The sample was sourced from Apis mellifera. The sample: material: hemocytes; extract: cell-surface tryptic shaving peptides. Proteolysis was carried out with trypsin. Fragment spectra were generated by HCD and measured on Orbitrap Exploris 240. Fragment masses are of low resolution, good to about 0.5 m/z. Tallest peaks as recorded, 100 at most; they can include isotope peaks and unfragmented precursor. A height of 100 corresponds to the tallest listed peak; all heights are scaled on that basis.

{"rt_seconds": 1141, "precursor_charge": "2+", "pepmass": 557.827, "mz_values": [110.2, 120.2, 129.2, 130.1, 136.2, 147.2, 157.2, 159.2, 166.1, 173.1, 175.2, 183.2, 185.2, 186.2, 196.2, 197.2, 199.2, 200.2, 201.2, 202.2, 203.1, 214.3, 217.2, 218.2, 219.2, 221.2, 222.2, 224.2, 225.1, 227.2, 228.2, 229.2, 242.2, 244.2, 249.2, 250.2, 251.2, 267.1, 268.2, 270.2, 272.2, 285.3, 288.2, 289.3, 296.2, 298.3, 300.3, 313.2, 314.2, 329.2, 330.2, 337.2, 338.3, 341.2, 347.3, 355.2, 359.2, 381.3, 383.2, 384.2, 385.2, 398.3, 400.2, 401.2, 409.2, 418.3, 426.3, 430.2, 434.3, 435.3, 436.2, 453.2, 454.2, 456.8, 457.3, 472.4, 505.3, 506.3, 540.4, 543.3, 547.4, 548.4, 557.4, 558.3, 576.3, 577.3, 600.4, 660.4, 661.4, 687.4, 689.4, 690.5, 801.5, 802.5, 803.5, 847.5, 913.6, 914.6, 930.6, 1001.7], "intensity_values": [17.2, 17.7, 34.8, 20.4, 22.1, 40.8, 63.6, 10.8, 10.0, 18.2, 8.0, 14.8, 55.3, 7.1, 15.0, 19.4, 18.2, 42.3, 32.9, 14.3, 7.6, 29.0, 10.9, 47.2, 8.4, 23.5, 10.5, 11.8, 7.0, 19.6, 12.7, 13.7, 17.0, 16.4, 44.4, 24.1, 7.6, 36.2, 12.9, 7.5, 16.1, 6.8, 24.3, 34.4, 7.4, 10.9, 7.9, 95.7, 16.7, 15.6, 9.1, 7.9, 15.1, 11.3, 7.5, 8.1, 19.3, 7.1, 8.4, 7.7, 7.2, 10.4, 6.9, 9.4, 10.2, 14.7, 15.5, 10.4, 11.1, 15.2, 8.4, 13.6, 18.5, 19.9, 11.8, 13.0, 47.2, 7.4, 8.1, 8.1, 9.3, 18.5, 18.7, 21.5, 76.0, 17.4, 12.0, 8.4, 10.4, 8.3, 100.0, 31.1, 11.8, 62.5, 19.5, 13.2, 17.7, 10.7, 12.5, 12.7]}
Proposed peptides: {"LAQILASEAAK": 0.99}
PTMs: none
Molecular formula: C49H87N13O16
Calculated mass: 1113.6394 Da
Bonds covered: 10 of 10
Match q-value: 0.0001
Source protein: Stomatin-like protein 2, mitochondrial (LOC412323, A0A7M7R666)
Location: 247-257
Order not fixed by the main ion series: none
Peaks accounted for:
y1	147.2
y2	218.2
y3	289.3
y4	418.3
y5	505.3
y6	576.3
y7	689.4
y8	802.5
y9	930.6
y10	1001.7
b2	185.2
b3	313.2
b4	426.3
y1-18	129.2
y2-18	200.2
y3-17	272.2
y4-18	400.2
y9-17	913.6
b3-17	296.2
b4-17	409.2
a2	157.2
a3	285.3
a4	398.3
y5 13C	506.3
y6 13C	577.3
y7 13C	690.5
y8 13C	803.5
y9-17 13C	914.6